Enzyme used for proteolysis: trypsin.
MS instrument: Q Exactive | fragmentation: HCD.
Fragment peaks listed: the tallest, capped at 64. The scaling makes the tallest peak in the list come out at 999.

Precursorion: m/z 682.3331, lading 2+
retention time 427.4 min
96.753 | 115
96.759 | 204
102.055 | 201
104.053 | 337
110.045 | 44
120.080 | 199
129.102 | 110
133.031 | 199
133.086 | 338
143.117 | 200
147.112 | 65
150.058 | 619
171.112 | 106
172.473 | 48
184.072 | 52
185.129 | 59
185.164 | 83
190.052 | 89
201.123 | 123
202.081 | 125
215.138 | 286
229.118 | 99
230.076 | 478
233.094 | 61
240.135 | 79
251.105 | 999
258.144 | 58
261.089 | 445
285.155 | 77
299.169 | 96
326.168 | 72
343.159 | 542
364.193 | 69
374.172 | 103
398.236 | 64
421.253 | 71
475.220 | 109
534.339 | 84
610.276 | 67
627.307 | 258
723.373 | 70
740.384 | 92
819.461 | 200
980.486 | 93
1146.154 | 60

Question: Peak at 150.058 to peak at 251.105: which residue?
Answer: Peak-to-peak difference 101.047; matches threonine (T), residue mass 101.048.

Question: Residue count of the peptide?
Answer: 12 amino acid residues.

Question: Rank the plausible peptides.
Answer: NDIVNAIMELTM
Estimated confidence: very strong

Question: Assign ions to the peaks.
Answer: 150.058 y1 +M | 251.105 y2 +T | 230.076 b2 +ND | 343.159 b3 +I | 627.307 b6 +VNA | 740.384 b7 +I | 233.094 y2-H2O | 475.220 y4-H2O | 610.276 b6-NH3 | 202.081 a2 | 185.129 internal AI | 201.123 internal DI-CO | 215.138 internal LT | 229.118 internal DI | 261.089 internal ME | 285.155 internal VNA | 299.169 internal NAI | 374.172 internal IME | 398.236 internal IVNA | 102.055 Imm-E | 104.053 Imm-M